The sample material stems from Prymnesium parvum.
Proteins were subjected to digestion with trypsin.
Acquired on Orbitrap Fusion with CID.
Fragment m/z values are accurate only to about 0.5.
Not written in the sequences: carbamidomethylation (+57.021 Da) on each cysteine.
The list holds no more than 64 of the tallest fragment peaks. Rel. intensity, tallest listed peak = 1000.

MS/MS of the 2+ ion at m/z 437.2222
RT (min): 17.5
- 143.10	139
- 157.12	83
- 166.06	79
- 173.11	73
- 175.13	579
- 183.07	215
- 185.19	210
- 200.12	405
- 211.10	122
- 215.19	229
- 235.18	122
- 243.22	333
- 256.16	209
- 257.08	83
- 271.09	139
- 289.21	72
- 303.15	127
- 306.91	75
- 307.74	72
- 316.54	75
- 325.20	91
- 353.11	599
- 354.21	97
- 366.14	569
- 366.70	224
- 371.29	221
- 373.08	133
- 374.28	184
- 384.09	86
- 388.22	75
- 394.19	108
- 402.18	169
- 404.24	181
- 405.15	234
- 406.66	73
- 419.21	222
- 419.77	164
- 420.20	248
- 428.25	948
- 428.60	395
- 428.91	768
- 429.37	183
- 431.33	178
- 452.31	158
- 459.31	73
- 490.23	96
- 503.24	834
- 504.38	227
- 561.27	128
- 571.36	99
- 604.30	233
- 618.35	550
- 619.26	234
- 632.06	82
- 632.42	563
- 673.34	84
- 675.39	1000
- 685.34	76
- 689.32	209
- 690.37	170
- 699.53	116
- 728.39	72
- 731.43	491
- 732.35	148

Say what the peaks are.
{"b2": 143.10, "y1-H2O": 157.12, "y1": 175.13, "b3": 256.16, "y2": 303.15, "y6^2": 366.14, "b4": 371.29, "y3": 374.28, "p-H2O^2": 428.25, "y4": 503.24, "y4 isotope": 504.38, "b6": 571.36, "y5": 618.35, "y5 isotope": 619.26, "b7": 699.53, "y6": 731.43, "y6 isotope": 732.35}

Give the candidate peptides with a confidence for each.
AALDEAQR - confident, 99%

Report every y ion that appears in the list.
y1, y2, y3, y4, y5 and y6.

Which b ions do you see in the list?
b2, b3, b4, b6 and b7.

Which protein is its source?
Fatty acid hydroxylase domain-containing protein (AB1Y20_006107, A0AB34J1N3), residues 386 to 393.